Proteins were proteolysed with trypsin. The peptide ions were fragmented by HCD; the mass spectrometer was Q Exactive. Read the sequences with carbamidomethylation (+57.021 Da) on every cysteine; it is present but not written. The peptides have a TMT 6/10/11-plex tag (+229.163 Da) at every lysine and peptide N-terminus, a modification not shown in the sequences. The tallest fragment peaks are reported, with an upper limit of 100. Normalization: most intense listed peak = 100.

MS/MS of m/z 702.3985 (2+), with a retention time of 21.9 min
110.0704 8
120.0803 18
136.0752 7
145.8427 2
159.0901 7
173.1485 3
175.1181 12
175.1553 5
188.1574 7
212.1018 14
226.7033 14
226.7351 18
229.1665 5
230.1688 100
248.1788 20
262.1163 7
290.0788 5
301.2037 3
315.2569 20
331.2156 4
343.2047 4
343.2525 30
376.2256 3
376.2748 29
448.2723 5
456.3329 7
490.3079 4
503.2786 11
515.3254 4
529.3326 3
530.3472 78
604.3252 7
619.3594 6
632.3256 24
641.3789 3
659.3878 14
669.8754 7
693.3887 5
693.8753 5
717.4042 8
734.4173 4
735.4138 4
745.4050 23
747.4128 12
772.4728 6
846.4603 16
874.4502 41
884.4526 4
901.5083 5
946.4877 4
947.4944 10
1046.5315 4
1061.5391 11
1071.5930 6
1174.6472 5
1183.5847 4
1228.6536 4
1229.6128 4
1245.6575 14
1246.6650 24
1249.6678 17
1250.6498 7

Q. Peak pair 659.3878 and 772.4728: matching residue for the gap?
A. Gap of 113.0850 observed, consistent with residue mass 113.0841 for leucine or isoleucine (L/I).

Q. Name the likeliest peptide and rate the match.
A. LCELEPGK
Confidence: secure

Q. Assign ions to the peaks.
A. 230.1688 is cleaved tag, 290.0788 is int CE, 315.2569 is a1+, 343.2525 is b1+, 376.2748 is y1+, 503.2786 is b2+, 530.3472 is y3+, 604.3252 is a3+, 632.3256 is b3+, 641.3789 is y4-H2O+, 659.3878 is y4+, 693.3887 is prec-H2O++, 693.8753 is prec-NH3++, 717.4042 is a4+, 745.4050 is b4+, 772.4728 is y5+, 846.4603 is a5+, 874.4502 is b5+, 901.5083 is y6+, 1061.5391 is y7+